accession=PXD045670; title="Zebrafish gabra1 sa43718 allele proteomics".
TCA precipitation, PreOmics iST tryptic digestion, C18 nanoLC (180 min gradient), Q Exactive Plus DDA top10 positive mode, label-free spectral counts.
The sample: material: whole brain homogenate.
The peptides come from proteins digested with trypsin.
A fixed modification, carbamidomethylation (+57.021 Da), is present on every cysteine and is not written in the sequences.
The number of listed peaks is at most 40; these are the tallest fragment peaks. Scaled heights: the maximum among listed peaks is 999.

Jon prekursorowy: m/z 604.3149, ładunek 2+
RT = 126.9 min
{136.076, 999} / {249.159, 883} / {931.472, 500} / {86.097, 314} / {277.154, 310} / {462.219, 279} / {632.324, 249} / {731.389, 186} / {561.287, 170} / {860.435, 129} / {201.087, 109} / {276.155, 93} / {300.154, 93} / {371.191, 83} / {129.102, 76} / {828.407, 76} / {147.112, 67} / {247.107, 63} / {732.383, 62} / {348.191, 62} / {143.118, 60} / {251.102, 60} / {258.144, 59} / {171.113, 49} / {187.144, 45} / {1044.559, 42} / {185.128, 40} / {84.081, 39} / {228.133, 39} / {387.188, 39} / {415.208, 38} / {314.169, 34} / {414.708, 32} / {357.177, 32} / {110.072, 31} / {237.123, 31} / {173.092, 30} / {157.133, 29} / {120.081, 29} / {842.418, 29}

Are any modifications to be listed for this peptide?
No modification to report.

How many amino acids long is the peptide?
Number of residues: 11.

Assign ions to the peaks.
{"136.076": "imm. Y", "249.159": "a2", "931.472": "y9", "86.097": "imm. L/I", "277.154": "b2", "462.219": "y4", "632.324": "y6", "731.389": "y7", "561.287": "y5", "860.435": "y8", "201.087": "AE internal", "276.155": "y2", "300.154": "AEV internal", "371.191": "AEVA internal", "129.102": "y1-H2O", "147.112": "y1", "348.191": "b3", "143.118": "VA-CO internal", "258.144": "y2-H2O", "171.113": "VA internal", "1044.559": "y10", "185.128": "LA internal", "84.081": "imm. K-NH3", "228.133": "AVG internal", "387.188": "y3-H2O", "314.169": "LAE internal", "357.177": "AVGE internal", "173.092": "AE-CO internal", "157.133": "LA-CO internal", "842.418": "y8-H2O"}

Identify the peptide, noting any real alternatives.
YLAEVAVGEEK
Reliability: 99%

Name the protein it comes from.
Tyrosine 3-monooxygenase/tryptophan 5-monooxygenase activation protein, beta polypeptide like (ywhabl, Q6PC82), residues 128 to 138.

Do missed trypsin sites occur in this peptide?
None.